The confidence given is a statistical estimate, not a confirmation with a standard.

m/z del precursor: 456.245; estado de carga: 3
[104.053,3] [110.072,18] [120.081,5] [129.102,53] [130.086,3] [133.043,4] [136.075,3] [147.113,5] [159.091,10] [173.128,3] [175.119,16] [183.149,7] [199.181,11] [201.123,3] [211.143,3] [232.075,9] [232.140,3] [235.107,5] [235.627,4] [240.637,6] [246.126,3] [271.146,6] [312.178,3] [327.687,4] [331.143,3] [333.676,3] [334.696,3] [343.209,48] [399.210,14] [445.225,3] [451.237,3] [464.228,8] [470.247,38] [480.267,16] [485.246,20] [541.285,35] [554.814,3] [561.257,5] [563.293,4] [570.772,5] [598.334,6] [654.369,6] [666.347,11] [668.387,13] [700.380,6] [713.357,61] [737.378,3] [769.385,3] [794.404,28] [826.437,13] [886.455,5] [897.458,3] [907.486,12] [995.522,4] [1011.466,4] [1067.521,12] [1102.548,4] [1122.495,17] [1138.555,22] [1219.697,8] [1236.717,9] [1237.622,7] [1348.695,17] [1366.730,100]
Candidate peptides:
#1 RNVDLDLAASHR: 99%
Mods: none; Theoretical neutral mass: 1365.7113 Da; Matched intensity: 31%; Bonds covered: 8 of 11; Order taken from the database: R1-D4
Ions assigned: imm. H (110.072) | y1 (175.119) | y4++ (235.627) | y2 (312.178) | y6++ (327.687) | y3 (399.210) | y4 (470.247) | b4 (485.246) | y5 (541.285) | b5 (598.334) | y6 (654.369) | b6 (713.357) | b7 (826.437)

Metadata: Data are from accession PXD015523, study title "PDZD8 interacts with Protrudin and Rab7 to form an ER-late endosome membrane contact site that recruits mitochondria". The sample is from Homo sapiens. Experimental condition: strain: HCT116; material: cells; treatment: DSP crosslinking; extract: immunoprecipitation, on-bead tryptic digest. Cleaved with trypsin. Run on Q Exactive Plus. Fragment peaks have been charge-reduced to 1+ wherever their charge could be determined.